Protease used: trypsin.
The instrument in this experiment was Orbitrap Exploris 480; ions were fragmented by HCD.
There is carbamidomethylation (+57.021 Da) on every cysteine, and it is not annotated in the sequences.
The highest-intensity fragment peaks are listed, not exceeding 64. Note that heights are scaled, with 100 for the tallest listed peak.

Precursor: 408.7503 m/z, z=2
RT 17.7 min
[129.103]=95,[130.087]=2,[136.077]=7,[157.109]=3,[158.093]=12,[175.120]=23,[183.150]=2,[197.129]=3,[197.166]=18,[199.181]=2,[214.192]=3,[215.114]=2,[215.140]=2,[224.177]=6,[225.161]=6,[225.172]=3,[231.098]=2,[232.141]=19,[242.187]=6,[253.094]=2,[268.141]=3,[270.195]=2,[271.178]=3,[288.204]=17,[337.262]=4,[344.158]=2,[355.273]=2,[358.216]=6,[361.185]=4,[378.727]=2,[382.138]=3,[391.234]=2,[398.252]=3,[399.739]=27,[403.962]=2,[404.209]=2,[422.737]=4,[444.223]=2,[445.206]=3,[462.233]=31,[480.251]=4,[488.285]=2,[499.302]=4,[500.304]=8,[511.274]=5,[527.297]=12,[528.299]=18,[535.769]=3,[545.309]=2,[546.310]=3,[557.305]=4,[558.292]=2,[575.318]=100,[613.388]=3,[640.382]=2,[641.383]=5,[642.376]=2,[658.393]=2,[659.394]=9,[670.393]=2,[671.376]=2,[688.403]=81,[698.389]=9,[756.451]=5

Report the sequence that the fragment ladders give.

Precursor: m/z 408.7503; charge: 2+; neutral mass: 815.486 Da.

y series, C-terminal end first, starting from the mass of water plus a proton (19.018):
y1 175.120: +156.102 = R
y2 232.141: +57.021 = G
y3 361.185: +129.044 = E
y4 462.233: +101.048 = T
y5 575.318: +113.085 = L/I
y6 688.403: +113.085 = L/I
Taking the last y ion from MH+ leaves 128.09 = K

b ladder from the N-terminus, baseline proton = 1.007:
b2 242.187: +241.180 = a gap (could be K + L/I, in either order)
b3 355.273: +113.086 = L/I

It matches KLLTEGR, which is 815.487 Da by calculation. Caveat: nothing in these steps tells L from I.

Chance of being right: 99%
Interpreted peaks: 575.318 = y5, 688.403 = y6, 462.233 = y4, 175.120 = y1, 232.141 = y2, 158.093 = y1-NH3, 242.187 = b2, 225.161 = b2-NH3, 224.177 = b2-H2O, 361.185 = y3, 557.305 = y5-H2O, 337.262 = b3-H2O, 157.109 = y1-H2O, 445.206 = y4-NH3, 197.129 = LT-H2O internal, 214.192 = a2, 215.114 = y2-NH3, 670.393 = y6-H2O, 558.292 = y5-NH3, 231.098 = TE internal, 671.376 = y6-NH3, 444.223 = y4-H2O, 355.273 = b3, 344.158 = y3-NH3, 215.140 = LT internal